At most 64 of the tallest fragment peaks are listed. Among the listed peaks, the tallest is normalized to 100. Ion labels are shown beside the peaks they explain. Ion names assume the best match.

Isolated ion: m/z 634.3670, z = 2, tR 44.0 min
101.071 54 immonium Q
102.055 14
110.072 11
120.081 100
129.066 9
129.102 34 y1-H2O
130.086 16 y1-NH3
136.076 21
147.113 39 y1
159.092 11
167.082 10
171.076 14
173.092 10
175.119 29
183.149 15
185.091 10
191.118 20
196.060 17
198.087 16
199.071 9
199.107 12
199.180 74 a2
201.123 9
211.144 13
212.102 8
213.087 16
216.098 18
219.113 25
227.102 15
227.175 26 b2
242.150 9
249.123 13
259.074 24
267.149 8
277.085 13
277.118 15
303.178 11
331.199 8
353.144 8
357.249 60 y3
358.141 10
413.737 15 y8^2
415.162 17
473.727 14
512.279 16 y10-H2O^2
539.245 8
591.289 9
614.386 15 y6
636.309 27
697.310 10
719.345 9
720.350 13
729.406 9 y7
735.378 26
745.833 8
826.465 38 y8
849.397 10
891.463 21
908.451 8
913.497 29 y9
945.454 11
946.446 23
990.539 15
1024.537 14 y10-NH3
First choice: LLQSPDGTVPIK
Confidence: 99%
Modifications: none
Backbone bonds with an ion: 7 of 11
Protein: Uncharacterized protein (PANT1444_LOCUS14347, A0A7S0HNP2)
Protein positions: 115-126
Precursor neutral mass: 1266.719 Da
Order taken from the database: G7-V9, P10-I11

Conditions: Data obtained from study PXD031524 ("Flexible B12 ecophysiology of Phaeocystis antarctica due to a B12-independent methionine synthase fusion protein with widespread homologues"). Sample: Phaeocystis antarctica. Proteolysis: trypsin. Measurements were performed with Q Exactive as the instrument.